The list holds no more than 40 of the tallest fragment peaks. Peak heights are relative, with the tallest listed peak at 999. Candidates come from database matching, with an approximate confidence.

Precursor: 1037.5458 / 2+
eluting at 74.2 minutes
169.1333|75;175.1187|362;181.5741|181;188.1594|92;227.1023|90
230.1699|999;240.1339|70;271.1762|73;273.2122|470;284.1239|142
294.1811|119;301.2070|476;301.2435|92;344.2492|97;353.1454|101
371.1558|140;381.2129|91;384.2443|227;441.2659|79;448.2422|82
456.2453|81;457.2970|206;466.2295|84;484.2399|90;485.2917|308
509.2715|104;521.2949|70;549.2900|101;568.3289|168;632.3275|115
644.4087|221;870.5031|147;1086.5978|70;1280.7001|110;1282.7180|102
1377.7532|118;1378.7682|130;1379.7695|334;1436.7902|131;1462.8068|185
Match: (+229.16)-AM(+15.99)TM(+15.99)PPVSQPEGSIVLR
Confidence: high, 90%
Modified residues: a TMT 6/10/11-plex tag on the N-terminus, oxidation on M2 and oxidation on M4
Elemental formula: C86[13C]4H153N22[15N]O28S2
Calculated mass: 2073.0801 Da
Explained intensity: 64%
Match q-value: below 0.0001
Source protein: Spectrin beta chain (Sptbn2, Q68FG2)
Species: Mus musculus
Observed mass: 2073.077 Da
Fragment ions: 175.1187 = y1 | 644.4087 = y6 | 870.5031 = y8 | 1378.7682 = y13 | 301.2070 = b1 | 448.2422 = b2 | 549.2900 = b3 | 271.1762 = y2-NH3 | 384.2443 = b2-CH4SO | 485.2917 = b3-CH4SO | 632.3275 = b4-CH4SO | 273.2122 = a1 | 521.2949 = a3 | 284.1239 = internal-PEG | 294.1811 = internal-PPV | 371.1558 = internal-PEGS | 381.2129 = internal-PPVS | 484.2399 = internal-PEGSI | 509.2715 = internal-PPVSQ | 230.1699 = intact tag

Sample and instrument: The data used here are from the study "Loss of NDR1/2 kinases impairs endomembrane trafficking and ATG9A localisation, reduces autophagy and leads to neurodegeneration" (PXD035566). Organism: Mus musculus. The sample: strain: C57BL/6J background; material: hippocampus; time: postnatal day 20; extract: total proteome (phospho-enrichment flow-through), high-pH reversed-phase fraction; tmt mix: 5 control and 5 Ndr1/2 double knockout hippocampi; fraction: high-pH fraction 4. Cleaved with trypsin. Acquisition: HCD on Orbitrap Eclipse.